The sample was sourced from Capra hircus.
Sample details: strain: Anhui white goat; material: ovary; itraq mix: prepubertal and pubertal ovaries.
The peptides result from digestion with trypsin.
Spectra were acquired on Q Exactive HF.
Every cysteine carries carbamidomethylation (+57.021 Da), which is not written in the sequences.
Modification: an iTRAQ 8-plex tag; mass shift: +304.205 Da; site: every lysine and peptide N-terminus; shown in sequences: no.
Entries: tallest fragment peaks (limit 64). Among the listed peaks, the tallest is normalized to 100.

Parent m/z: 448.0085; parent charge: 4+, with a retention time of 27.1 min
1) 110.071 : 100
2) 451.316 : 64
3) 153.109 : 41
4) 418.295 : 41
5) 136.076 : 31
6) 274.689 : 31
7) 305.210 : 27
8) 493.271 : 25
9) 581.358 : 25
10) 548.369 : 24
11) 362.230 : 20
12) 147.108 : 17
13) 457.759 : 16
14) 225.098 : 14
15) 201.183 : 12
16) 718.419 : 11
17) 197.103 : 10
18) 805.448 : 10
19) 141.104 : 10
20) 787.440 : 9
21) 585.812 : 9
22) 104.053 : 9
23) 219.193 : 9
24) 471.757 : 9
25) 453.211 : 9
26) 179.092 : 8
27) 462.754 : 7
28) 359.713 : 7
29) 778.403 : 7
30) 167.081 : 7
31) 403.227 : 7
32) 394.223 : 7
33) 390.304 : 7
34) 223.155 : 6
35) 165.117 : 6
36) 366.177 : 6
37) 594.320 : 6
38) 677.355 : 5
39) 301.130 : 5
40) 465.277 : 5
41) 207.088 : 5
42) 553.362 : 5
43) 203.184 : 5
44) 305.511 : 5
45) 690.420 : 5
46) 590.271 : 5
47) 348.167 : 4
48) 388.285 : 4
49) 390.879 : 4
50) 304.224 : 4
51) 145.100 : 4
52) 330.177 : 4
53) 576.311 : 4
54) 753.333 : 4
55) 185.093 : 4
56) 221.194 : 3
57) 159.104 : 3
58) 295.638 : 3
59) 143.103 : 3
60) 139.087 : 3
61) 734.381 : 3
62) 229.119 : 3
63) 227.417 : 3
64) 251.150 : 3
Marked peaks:
y1: 451.32
y2: 548.37
y2(2+): 274.69
b1: 418.30
b2: 581.36
b3: 718.42
b3(2+): 359.71
b4: 805.45
b4(2+): 403.23
b5(2+): 471.76
b7(2+): 585.81
b7(3+): 390.88
y9-18(2+): 677.36
b4-18: 787.44
b4-18(2+): 394.22
b5-18(2+): 462.75
a1: 390.30
a2: 553.36
a3: 690.42
int. HS-28: 197.10
int. HS-18: 207.09
int. HI-28: 223.16
int. HS: 225.10
int. ID: 229.12
int. HI: 251.15
int. YH: 301.13
int. HID: 366.18
int. SHID: 453.21
imm H: 110.07
imm Y: 136.08
whole tag: 305.21
Ranking:
1. IYHSHIDAPK (0.99)
Molecular formula: C68[13C]14H129N21[15N]2O21 | Theoretical neutral mass: 1788.0144 Da | Precursor mass error: -5.3 ppm | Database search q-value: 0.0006 | Measured neutral mass: 1788.005 Da